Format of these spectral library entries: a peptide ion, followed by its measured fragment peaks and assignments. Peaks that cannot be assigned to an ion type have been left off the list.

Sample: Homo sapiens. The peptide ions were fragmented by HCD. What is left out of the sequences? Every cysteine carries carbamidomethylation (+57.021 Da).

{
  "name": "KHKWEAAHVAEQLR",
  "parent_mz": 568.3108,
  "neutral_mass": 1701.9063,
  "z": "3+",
  "m_z": [101.07,110.07,159.09,175.12,201.09,209.14,237.13,248.15,249.13,266.16,316.13,416.26,426.74,494.76,525.61,545.30,616.34,655.33,715.41,719.38,851.45,852.47,923.50,994.54,1123.59,1309.67],
  "rel": [7.1,100.0,8.9,17.9,9.2,7.5,5.8,9.3,6.9,22.5,5.7,10.6,13.2,5.7,6.3,14.4,83.4,10.8,59.0,13.1,5.5,26.3,11.4,13.4,13.7,9.9],
  "label": ["immonium Q","immonium H","immonium W","y1","internal-EA","internal-HV-CO","internal-HV","b2-H2O","b2-NH3","b2","internal-WE","y3","y7++","b8++","y13+++","y4","y5","y11++","y6","y12++","b7","y7","y8","y9","y10","y11"]
}
How sure: almost certain, 99%

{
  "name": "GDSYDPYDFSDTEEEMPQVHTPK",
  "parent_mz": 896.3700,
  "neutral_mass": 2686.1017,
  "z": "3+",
  "m_z": [136.08,173.06,223.11,242.08,244.17,251.10,260.09,263.10,279.10,366.13,376.15,395.16,403.73,405.14,423.15,510.18,520.17,538.18,806.45,814.37,887.90,890.37,945.42,1026.95,1066.48,1066.96,1075.48,1132.99,1213.47,1214.52,1425.66],
  "rel": [6.7,2.5,4.2,2.3,2.5,3.3,8.9,3.2,2.0,9.9,2.2,5.0,2.1,9.1,3.1,1.9,13.4,19.8,9.2,5.6,6.9,6.6,8.7,6.2,4.5,5.2,100.0,33.6,2.0,4.7,2.2],
  "label": ["immonium Y","b2","internal-SY-CO","b3-H2O","y2","internal-SY","b3","internal-DF","internal-YD","internal-DSY","internal-YDP","a4","y7++","b4-H2O","b4","a5","b5-H2O","b5","y7","y14++","y15++","precursor-H2O+++","y16++","y17++","y18-H2O++","y18-NH3++","y18++","y19++","b21-H2O++","y20++","y12"]
}
How sure: highly likely, 90%

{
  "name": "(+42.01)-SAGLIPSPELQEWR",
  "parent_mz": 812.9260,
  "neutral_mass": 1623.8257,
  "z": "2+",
  "m_z": [175.12,183.08,185.09,227.10,240.10,242.15,258.11,343.20,353.18,361.20,371.19,456.28,479.25,484.28,571.29,627.83,731.39,957.48,1044.51,1123.56,1124.54,1141.57,1254.65],
  "rel": [1.5,1.5,2.0,1.2,19.2,1.3,12.7,12.4,12.7,2.7,21.2,3.2,5.7,1.5,4.8,2.1,3.7,6.5,4.1,1.4,3.0,100.0,6.0],
  "label": ["y1","b2-H2O","internal-PS","internal-PE","b3-H2O","internal-LQ","b3","a4","b4-H2O","y2","b4","a5","y7++","b5","y9++","y10++","y5","y7","y8","y9-H2O","y9-NH3","y9","y10"]
}
How sure: almost certain, 99%

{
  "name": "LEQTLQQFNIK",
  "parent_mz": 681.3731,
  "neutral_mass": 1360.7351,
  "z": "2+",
  "m_z": [129.10,130.09,147.11,212.10,215.14,230.11,240.10,242.15,243.13,258.11,260.20,262.12,325.19,343.19,357.21,371.19,374.24,454.23,472.24,521.31,551.30,567.31,632.34,649.36,760.40,777.42,890.51,991.55,1101.60,1102.59,1119.61],
  "rel": [11.9,11.2,28.5,21.7,93.5,16.4,20.6,9.8,68.4,10.6,19.5,12.5,11.4,12.0,10.3,21.4,39.5,31.7,21.9,65.2,73.7,9.9,27.2,73.3,46.1,100.0,71.3,97.3,10.4,42.7,55.7],
  "label": ["y1-H2O","y1-NH3","y1","internal-QT-H2O","a2","internal-QT","internal-EQ-H2O","internal-LQ","b2","internal-EQ","y2","internal-FN","y5++","a3","y3-NH3","b3","y3","b4-H2O","b4","y4","y9-H2O++","b5-H2O","y5-NH3","y5","y6-NH3","y6","y7","y8","y9-H2O","y9-NH3","y9"]
}
How sure: almost certain, 99%

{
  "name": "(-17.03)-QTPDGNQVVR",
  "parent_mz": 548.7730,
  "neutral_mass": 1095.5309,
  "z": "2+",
  "m_z": [175.12,185.09,213.09,270.11,274.19,373.26,384.15,433.73,434.22,442.73,484.29,501.32,512.21,539.77,596.24,615.36,655.36,672.38,724.29,769.40,770.38,787.41,884.46],
  "rel": [26.4,10.8,23.7,4.7,19.2,13.5,8.3,12.4,21.8,100.0,2.8,13.8,4.7,1.9,2.2,8.7,2.9,40.3,6.2,2.3,6.2,39.8,10.4],
  "label": ["y1","a2","b2","internal-PDG","y2","y3","internal-PDGN","y8-H2O++","y8-NH3++","y8++","y4-NH3","y4","internal-PDGNQ","precursor-H2O++","b6","y5","y6-NH3","y6","b7","y7-H2O","y7-NH3","y7","y8"]
}
How sure: almost certain, 99%